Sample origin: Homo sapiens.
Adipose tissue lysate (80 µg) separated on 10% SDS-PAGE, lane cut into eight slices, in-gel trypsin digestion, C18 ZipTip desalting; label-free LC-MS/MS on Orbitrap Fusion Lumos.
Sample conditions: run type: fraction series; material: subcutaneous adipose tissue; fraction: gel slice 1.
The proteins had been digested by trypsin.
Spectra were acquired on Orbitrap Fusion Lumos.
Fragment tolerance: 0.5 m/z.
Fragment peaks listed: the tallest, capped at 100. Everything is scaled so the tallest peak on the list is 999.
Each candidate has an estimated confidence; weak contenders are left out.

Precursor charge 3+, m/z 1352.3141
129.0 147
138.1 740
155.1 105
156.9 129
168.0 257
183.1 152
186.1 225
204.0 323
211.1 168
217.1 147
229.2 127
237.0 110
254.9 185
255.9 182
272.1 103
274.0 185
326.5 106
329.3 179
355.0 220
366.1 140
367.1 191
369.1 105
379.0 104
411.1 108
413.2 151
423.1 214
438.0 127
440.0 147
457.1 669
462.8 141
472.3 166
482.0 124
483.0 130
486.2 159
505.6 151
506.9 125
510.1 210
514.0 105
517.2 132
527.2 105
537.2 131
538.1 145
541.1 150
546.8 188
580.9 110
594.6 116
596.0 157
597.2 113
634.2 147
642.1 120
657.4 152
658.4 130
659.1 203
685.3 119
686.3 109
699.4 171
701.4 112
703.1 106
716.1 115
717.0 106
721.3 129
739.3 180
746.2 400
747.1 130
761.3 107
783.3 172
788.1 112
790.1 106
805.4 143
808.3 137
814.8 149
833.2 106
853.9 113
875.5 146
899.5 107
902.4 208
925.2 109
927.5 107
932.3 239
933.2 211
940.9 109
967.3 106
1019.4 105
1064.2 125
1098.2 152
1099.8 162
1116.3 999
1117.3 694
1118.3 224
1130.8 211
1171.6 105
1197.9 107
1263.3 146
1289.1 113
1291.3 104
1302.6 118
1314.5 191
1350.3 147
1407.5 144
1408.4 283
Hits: {"NGTLGGSFVSPSPLSTSSPILSADSTSVGSFPSGESSDQGPR selected as M+1": "90%"}
Modifications: none
Elemental formula: C171H269N47O67
Monoisotopic mass: 4052.9087 Da
Backbone bonds with an ion: 12 of 41
Observed mass: 4053.920 Da (M+1 peak)
Residues the ladder does not order: N1-V9, S10-L14, S15-V28, G34-E35, S37-D38, Q39-G40, P41-R42
Marked peaks: 272.1 y2 | 457.1 y4 | 229.2 y4++ | 659.1 y6 | 746.2 y7 | 932.3 y9 | 510.1 y10++ | 1116.3 y11 | 1263.3 y12 | 1350.3 y13 | 1407.5 y14 | 833.2 b9 | 1314.5 b14 | 156.9 y1-H2O | 642.1 y6-NH3 | 483.0 b6-NH3 | 254.9 b3-H2O or y2-NH3 | 747.1 y7 isotope | 1117.3 y11 isotope